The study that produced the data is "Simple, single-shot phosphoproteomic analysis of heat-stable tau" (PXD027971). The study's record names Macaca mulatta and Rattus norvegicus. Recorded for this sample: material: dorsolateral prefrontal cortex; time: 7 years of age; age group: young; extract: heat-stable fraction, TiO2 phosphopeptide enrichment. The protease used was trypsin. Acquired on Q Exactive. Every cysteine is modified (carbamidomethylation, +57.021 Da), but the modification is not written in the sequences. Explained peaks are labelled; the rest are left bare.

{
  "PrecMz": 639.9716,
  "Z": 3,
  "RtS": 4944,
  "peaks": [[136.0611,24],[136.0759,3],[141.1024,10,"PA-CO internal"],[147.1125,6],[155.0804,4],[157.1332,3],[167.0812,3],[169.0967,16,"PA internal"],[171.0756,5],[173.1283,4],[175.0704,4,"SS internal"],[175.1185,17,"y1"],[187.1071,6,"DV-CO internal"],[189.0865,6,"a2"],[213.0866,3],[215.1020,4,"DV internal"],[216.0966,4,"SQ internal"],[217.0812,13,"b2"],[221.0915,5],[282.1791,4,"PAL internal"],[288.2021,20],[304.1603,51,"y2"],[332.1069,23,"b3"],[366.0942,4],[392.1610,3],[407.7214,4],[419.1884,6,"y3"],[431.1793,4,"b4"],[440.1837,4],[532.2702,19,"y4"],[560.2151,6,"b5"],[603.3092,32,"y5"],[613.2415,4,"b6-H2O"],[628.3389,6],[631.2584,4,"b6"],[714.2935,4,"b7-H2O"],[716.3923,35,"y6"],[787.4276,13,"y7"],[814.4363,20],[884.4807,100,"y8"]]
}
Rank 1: TDDVEATSSQPALALDER [99%]
Molecular formula: C78H128N22O34
Monoisotopic mass: 1916.8963 Da
Error: -1.7 ppm
Share of listed intensity explained: 76%
Precursor neutral mass: 1916.893 Da
Residues the ladder does not order: T1-D2, T7-Q10